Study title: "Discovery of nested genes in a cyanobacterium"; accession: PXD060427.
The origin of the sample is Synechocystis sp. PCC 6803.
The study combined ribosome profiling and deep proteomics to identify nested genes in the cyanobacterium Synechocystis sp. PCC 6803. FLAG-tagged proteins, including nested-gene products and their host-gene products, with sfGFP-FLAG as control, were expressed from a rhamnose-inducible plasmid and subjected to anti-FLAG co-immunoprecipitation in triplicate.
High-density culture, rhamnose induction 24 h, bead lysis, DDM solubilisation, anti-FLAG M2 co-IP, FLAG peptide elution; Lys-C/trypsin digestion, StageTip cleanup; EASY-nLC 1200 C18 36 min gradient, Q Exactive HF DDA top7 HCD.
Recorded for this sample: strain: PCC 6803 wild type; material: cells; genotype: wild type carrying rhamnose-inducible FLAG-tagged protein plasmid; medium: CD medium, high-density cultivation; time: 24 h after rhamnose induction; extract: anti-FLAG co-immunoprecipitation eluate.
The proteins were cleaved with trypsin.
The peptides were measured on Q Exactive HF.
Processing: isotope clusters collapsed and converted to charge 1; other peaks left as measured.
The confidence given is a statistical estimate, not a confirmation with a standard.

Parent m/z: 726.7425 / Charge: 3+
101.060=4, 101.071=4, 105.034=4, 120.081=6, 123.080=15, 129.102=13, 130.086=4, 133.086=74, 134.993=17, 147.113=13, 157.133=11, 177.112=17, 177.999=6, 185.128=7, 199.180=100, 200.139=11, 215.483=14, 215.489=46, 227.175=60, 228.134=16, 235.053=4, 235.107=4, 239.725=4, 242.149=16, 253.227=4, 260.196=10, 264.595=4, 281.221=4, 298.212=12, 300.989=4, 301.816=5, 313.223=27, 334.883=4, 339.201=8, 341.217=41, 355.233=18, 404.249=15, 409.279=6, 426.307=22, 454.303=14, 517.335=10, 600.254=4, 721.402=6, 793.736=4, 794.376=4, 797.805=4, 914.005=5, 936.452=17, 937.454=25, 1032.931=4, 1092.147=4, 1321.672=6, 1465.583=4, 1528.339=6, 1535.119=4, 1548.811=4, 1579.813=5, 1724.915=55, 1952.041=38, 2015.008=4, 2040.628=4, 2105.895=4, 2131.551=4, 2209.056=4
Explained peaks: 147.11 -> y1 | 260.20 -> y2 | 404.25 -> y4 | 517.34 -> y5 | 721.40 -> y13 2+ | 1724.92 -> y16 | 1952.04 -> y19 | 227.18 -> b2 | 298.21 -> b3 | 355.23 -> b4 | 454.30 -> b5 | 1548.81 -> b15 | 129.10 -> y1-H2O | 130.09 -> y1-NH3 | 199.18 -> a2 | 426.31 -> a5 | 157.13 -> int(LA-CO) | 185.13 -> int(LA) | 228.13 -> int(AGV) | 242.15 -> int(LAG) | 341.22 -> int(LAGV) | 101.07 -> imm. Q
Putative peptide: ILAGVPADRQPEAETLLGSIK - firm, 99%
Formula: C96H164N26O31
Calculated mass: 2177.2056 Da
Cleavages seen: 10 of 20
Source protein: Putative thylakoid lumen peptidyl-prolyl cis-trans isomerase sll0408 (sll0408, Q55118)
Organism: Synechocystis sp.
Neutral mass: 2177.206 Da